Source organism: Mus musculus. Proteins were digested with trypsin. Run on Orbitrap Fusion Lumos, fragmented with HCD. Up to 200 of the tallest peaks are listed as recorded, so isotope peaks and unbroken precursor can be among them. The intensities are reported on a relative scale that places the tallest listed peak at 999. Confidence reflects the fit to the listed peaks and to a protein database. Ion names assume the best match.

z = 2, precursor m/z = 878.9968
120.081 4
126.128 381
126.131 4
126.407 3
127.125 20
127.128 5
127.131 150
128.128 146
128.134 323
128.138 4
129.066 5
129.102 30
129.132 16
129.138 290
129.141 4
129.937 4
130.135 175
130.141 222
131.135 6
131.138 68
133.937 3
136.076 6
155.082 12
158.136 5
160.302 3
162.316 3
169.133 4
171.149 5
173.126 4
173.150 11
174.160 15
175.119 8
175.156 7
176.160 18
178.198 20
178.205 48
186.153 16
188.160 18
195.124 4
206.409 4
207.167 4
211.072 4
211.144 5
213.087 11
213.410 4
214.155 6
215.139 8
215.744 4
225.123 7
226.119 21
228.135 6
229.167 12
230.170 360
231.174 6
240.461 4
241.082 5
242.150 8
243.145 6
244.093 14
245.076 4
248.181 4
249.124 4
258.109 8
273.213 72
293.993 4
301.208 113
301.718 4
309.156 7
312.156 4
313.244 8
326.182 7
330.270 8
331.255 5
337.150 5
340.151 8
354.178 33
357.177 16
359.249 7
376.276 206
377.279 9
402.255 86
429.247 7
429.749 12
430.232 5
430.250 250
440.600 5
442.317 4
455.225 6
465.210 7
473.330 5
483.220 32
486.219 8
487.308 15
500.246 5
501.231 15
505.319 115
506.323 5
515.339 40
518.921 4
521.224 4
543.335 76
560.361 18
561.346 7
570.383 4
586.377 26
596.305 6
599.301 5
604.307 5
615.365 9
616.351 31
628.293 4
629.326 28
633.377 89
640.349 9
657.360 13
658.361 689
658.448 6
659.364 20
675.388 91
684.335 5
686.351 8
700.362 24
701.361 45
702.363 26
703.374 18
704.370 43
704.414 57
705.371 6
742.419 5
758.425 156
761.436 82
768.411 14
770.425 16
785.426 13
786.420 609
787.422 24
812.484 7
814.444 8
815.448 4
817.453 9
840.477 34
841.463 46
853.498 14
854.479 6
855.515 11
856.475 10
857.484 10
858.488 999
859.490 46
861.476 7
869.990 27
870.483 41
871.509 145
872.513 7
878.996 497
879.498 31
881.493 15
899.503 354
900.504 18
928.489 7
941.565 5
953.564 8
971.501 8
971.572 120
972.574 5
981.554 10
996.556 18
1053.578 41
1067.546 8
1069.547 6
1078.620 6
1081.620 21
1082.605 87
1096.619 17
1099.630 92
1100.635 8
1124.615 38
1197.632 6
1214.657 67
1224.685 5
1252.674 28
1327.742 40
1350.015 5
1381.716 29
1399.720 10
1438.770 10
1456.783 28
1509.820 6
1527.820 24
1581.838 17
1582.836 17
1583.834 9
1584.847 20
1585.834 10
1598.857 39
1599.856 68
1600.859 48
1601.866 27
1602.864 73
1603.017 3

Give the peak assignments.
376.276 (y1), 505.319 (y2), 633.377 (y3), 704.414 (y4), 761.436 (y5), 858.488 (y6), 429.749 (y6++), 971.572 (y7), 1099.630 (y8), 1214.657 (y9), 1327.742 (y10), 1456.783 (y11), 301.208 (b1), 430.250 (b2), 543.335 (b3), 658.361 (b4), 786.420 (b5), 899.503 (b6), 996.556 (b7), 1053.578 (b8), 1124.615 (b9), 1252.674 (b10), 1381.716 (b11), 359.249 (y1-NH3), 487.308 (y2-H2O), 615.365 (y3-H2O), 616.351 (y3-NH3), 840.477 (y6-H2O), 841.463 (y6-NH3), 953.564 (y7-H2O), 1081.620 (y8-H2O), 1082.605 (y8-NH3), 1197.632 (y9-NH3), 1438.770 (y11-H2O), 640.349 (b4-H2O), 768.411 (b5-H2O), 881.493 (b6-H2O), 273.213 (a1), 402.255 (a2), 515.339 (a3), 758.425 (a5), 871.509 (a6), 1096.619 (a9), 1224.685 (a10), 869.990 (parent-H2O++), 870.483 (parent-NH3++), 878.996 (parent++), 129.066 (int(GA)), 155.082 (int(PG)), 211.144 (int(LP)), 214.155 (int(QL-CO)), 226.119 (int(PGA)), 242.150 (int(QL)), 244.093 (int(DQ)), 258.109 (int(QE)), 354.178 (int(PGAQ)), 357.177 (int(LDQ)), 483.220 (int(PGAQE)), 486.219 (int(ELDQ)), 230.170 (tag ion), 126.128 (reporter), 126.131 (reporter), 127.125 (reporter), 127.128 (reporter), 127.131 (reporter), 128.128 (reporter), 128.134 (reporter), 128.138 (reporter), 129.132 (reporter), 129.138 (reporter), 129.141 (reporter), 130.135 (reporter), 130.141 (reporter), 131.135 (reporter), 131.138 (reporter), 231.174 (tag ion isotope), 377.279 (y1 isotope), 506.323 (y2 isotope), 659.364 (b4 isotope), 787.422 (b5 isotope), 859.490 (y6 isotope), 872.513 (a6 isotope), 879.498 (parent++ isotope), 900.504 (b6 isotope), 972.574 (y7 isotope), 1100.635 (y8 isotope)

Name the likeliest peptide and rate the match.
(+229.16)-AELDQLPGAQEK(+229.16), probability 99%

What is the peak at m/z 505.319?
The signal at m/z 505.319 corresponds to y2, namely the last 2 residues (EK), charge 1+.

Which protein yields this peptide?
Broad substrate specificity ATP-binding cassette transporter ABCG2 (Abcg2, Q7TMS5), residues 347 to 358.

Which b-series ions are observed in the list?
b1, b2, b3, b4, b5, b6, b7, b8, b9, b10 and b11.